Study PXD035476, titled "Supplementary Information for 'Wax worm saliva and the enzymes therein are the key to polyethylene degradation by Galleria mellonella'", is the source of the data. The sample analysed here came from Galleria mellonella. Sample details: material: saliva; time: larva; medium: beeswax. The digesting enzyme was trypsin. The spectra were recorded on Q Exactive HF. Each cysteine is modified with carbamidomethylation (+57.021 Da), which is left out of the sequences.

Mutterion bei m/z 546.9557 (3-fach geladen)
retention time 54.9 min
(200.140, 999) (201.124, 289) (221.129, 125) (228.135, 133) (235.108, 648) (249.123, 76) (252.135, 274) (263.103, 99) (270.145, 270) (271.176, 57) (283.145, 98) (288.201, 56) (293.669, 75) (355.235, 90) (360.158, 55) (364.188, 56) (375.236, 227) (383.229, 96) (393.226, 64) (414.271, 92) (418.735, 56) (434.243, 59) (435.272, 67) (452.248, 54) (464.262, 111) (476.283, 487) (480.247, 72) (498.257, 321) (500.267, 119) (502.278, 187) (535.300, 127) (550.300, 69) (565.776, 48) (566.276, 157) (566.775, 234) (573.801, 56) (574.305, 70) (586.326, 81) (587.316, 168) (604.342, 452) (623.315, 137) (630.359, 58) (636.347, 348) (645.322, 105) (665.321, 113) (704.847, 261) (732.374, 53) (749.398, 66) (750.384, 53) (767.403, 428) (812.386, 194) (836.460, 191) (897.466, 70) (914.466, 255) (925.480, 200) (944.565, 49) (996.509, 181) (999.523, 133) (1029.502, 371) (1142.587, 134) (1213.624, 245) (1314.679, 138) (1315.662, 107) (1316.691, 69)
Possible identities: {"NIPTALDFYQTSLR": "99%"}
Molecular formula: C74H115N19O23 | Mass error: +2.4 ppm | Share of listed intensity explained: 61% | Protein match: Arylphorin (LOC113516268, Q24995) | Organism: Galleria mellonella | Precursor neutral mass: 1637.845 Da | Peptide ends: one end was not made by the enzyme
Marked peaks: 200.14 = a2+ | 235.11 = int(DF-CO) | 476.28 = y4+ | 604.34 = y5+ | 767.40 = y6+ | 1029.50 = y8+ | 498.26 = int(PTALD) | 201.12 = int(SL) | 252.14 = int(PTA-H2O) | 270.15 = int(PTA) | 914.47 = y7+ | 1213.62 = y10+ | 375.24 = y3+ | 587.32 = y5-NH3+ | 1314.68 = y11+ | 1142.59 = y9+ | 228.14 = b2+ | 645.32 = int(PTALDF) | 263.10 = int(DF) | 383.23 = int(IPTA) | 586.33 = y5-H2O+ | 293.67 = y5-H2O++ | 480.25 = b5-NH3+ | 749.40 = y6-H2O+ | 271.18 = y2-NH3+ | 288.20 = y2+ | 750.38 = y6-NH3+